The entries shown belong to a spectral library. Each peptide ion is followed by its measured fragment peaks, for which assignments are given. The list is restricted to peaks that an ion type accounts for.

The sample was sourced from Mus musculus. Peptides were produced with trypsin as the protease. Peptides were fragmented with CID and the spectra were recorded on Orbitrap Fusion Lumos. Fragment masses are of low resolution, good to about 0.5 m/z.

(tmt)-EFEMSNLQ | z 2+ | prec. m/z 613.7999
260.10 ... 0.087 y2; 444.31 ... 0.069 y4-17; 461.19 ... 0.082 y4; 506.42 ... 0.059 b2; 592.21 ... 0.206 y5;
605.16 ... 0.502 precursor-18^2; 635.41 ... 0.108 b3; 636.32 ... 0.047 b3 13C; 766.42 ... 0.257 b4; 767.35 ... 0.068 b4 13C;
853.42 ... 0.148 b5; 967.47 ... 0.390 b6; 968.47 ... 0.099 b6 13C; 1080.51 ... 1.000 b7; 1081.56 ... 0.301 b7 13C
Chance of being right: 99%

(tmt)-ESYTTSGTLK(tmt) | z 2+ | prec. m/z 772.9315
331.19 ... 0.237 a1; 359.16 ... 0.479 b1; 376.25 ... 0.742 y1; 446.22 ... 0.325 b2; 489.39 ... 0.267 y2;
490.31 ... 0.100 y2 13C; 581.29 ... 0.125 a3; 590.28 ... 0.136 y3; 609.27 ... 0.529 b3; 647.39 ... 0.460 y4;
682.40 ... 0.103 a4; 692.40 ... 0.138 b4-18; 710.42 ... 0.328 b4; 734.36 ... 0.776 y5; 735.55 ... 0.188 y5 13C;
763.98 ... 0.925 precursor-18^2; 793.35 ... 0.104 b5-18; 811.43 ... 0.289 b5; 835.52 ... 0.566 y6; 836.38 ... 0.120 y6 13C;
880.36 ... 0.131 b6-18; 898.49 ... 0.168 b6; 936.56 ... 0.551 y7; 937.51 ... 0.193 y7 13C; 1038.46 ... 0.107 b8-18;
1056.48 ... 0.236 b8; 1099.62 ... 0.336 y8; 1100.44 ... 0.099 y8 13C; 1151.60 ... 0.266 b9-18; 1168.60 ... 0.092 y9-18;
1169.61 ... 0.417 b9; 1186.65 ... 1.000 y9; 1187.73 ... 0.262 y9 13C
Chance of being right: 99%

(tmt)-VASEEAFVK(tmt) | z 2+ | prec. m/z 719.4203
301.20 ... 0.233 a1; 329.25 ... 0.365 b1; 376.25 ... 0.787 y1; 400.30 ... 0.265 b2; 475.33 ... 0.373 y2;
487.23 ... 0.196 b3; 588.40 ... 0.099 a4; 616.32 ... 0.579 b4; 617.28 ... 0.087 b4 13C; 622.40 ... 0.307 y3;
693.47 ... 0.714 y4; 694.53 ... 0.215 y4 13C; 710.44 ... 0.836 precursor-18^2; 745.38 ... 0.573 b5; 816.44 ... 0.422 b6;
822.54 ... 0.491 y5; 951.52 ... 0.210 y6; 963.52 ... 0.634 b7; 964.62 ... 0.102 b7 13C; 1038.56 ... 0.514 y7;
1062.55 ... 0.705 b8; 1063.50 ... 0.128 b8 13C; 1109.62 ... 1.000 y8; 1110.69 ... 0.215 y8 13C
Chance of being right: 99%

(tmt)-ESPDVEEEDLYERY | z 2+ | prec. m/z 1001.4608
446.24 ... 0.178 b2; 658.28 ... 0.676 b4; 743.38 ... 0.945 y5; 744.31 ... 0.203 y5 13C; 858.33 ... 0.297 y6;
886.35 ... 0.160 b6; 911.02 ... 0.521 b13^2; 1116.45 ... 0.340 y8; 1144.62 ... 0.236 b8; 1259.55 ... 1.000 b9;
1344.61 ... 0.797 y10; 1345.64 ... 0.170 y10 13C; 1556.74 ... 0.372 y12; 1643.72 ... 0.318 y13; 1664.69 ... 0.264 b12
Chance of being right: 99%